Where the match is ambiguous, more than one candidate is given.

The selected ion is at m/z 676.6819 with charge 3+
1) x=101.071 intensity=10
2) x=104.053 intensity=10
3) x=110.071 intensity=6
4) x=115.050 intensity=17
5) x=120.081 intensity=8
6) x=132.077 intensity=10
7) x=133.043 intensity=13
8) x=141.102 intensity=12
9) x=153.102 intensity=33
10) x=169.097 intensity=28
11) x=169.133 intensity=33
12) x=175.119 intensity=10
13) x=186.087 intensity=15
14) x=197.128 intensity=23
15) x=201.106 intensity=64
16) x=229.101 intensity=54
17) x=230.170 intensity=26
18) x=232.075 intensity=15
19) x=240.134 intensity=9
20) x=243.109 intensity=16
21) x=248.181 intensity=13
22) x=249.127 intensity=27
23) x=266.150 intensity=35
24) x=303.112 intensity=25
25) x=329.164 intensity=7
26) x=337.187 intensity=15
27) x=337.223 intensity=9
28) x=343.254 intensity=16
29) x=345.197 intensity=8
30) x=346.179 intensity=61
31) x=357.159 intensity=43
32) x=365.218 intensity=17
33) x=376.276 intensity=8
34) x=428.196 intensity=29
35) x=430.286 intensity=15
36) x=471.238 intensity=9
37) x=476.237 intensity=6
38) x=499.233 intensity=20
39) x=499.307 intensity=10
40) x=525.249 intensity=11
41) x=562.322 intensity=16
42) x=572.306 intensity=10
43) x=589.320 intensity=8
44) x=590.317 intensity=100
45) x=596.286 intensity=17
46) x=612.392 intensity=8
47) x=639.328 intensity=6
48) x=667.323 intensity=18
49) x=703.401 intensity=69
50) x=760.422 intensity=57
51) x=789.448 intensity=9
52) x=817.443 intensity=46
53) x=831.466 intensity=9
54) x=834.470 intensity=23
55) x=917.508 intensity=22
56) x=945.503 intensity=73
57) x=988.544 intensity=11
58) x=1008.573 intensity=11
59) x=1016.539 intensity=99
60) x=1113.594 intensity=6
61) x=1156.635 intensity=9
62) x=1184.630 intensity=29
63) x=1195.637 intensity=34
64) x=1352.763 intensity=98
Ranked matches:
- [+229.1629]-LSC[+57.0215]IGGQAPAPVC[+57.0215]AAPMV	0.99
Modified residues: a TMT 6/10/11-plex tag on the N-terminus, carbamidomethylation on C3 and carbamidomethylation on C13
Chemical formula: C84[13C]4H147N22[15N]O25S3
Calculated monoisotopic mass: 2027.0205 Da
Mass error: +1.7 ppm
Explained intensity: 61%
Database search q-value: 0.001
Source protein: Mucin-5AC (MUC5AC, P98088)
Organism: Homo sapiens
Cleavage: one end was not made by the enzyme
Assignments: b3 590.317 | b8 1016.539 | b7 945.503 | b4 703.401 | y3 346.179 | b5 760.422 | b6 817.443 | internal-PVC[+57.0215] 357.159 | internal-PAP 266.150 | internal-APVC[+57.0215] 428.196 | b10 1184.630 | y2 249.127 | intact tag 230.170 | internal-C[+57.0215]AA 303.112 | a7 917.508 | internal-PVC[+57.0215]AA 499.233 | internal-PAPV 365.218 | internal-PAPVC[+57.0215]A 596.286 | b1 343.254 | internal-GGQ 243.109 | a3 562.322 | internal-APAP 337.187 | b2 430.286 | Imm-C(cam) 133.043 | internal-PAPVC[+57.0215] 525.249 | a8 988.544 | b3-H2O 572.306 | Imm-M 104.053 | Imm-Q 101.071 | internal-APA 240.134 | a6 789.448 | a10 1156.635 | b9 1113.594

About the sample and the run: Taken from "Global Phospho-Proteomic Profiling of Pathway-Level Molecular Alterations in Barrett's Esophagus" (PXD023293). Organism(s): Homo sapiens. The sample: material: esophageal biopsy; multiplexed: Barrett's esophagus, paired adjacent normal and non-Barrett's control biopsies. Digestion of the proteins employed trypsin. Analysis was carried out on Q Exactive HF-X. Fragment peaks have been charge-reduced to 1+ wherever their charge could be determined.